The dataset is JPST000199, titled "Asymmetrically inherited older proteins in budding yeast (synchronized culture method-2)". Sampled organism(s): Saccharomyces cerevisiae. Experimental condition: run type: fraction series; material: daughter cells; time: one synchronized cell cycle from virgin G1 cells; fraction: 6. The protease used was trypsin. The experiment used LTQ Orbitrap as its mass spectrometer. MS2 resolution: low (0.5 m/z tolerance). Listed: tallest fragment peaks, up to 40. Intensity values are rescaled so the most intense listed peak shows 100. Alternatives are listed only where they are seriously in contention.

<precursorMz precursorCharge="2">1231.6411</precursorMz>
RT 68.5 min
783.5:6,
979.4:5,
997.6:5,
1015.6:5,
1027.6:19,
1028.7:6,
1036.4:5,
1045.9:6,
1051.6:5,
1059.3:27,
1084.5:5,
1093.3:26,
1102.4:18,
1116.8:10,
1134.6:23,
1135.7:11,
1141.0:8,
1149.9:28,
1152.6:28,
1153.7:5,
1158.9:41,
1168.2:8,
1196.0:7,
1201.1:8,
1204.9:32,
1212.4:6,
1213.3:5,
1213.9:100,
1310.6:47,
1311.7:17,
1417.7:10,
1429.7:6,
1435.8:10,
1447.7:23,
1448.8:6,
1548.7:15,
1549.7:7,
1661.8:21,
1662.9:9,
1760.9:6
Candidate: ETDKEVVLTHPADETTSVHILK
Confidence: almost certain, 99%
Modifications: none
Elemental formula: C107H176N28O38
Theoretical neutral mass: 2461.2700 Da
Precursor mass error: -1.0 ppm
Matched intensity: 73%
From protein: Glucose-6-phosphate 1-epimerase (YMR099C, Q03161)
Residues: 5-26
Organism: Saccharomyces cerevisiae
Measured neutral mass: 2461.268 Da
Order taken from the database: E1-T2, K4-V6, A12-D13, E14-L21
Marked peaks:
m/z 1027.6: y9
m/z 1213.9: y11
m/z 1310.6: y12
m/z 1447.7: y13
m/z 1548.7: y14
m/z 1661.8: y15
m/z 1760.9: y16
m/z 1059.3: y19 2+
m/z 1116.8: y20 2+
m/z 1015.6: b9
m/z 1152.6: b10
m/z 1435.8: b13
m/z 1158.9: b21 2+
m/z 1429.7: y13-H2O
m/z 783.5: b7-H2O
m/z 997.6: b9-H2O
m/z 1134.6: b10-H2O
m/z 1417.7: b13-H2O
m/z 1028.7: y9 13C
m/z 1135.7: b10-H2O 13C
m/z 1153.7: b10 13C
m/z 1311.7: y12 13C
m/z 1448.8: y13 13C
m/z 1549.7: y14 13C
m/z 1662.9: y15 13C